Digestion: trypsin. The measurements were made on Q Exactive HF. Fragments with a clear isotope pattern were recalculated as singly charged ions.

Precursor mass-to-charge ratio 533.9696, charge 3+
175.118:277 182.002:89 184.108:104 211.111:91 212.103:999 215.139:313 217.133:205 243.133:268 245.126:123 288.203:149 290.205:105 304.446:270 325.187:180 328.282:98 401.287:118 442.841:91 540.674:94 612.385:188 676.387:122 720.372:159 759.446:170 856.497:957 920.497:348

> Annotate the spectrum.
* 856.497 = y7-CH4SO+
* 920.497 = y7+
* 215.139 = a2+
* 175.118 = y1+
* 243.133 = b2+
* 612.385 = y5-CH4SO+
* 325.187 = IPN internal
* 759.446 = b7-H2O+
* 288.203 = y2+
* 676.387 = y5+
* 401.287 = y3+

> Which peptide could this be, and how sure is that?
1) ELIPNIPFQM[Oxidation]LLR	almost certain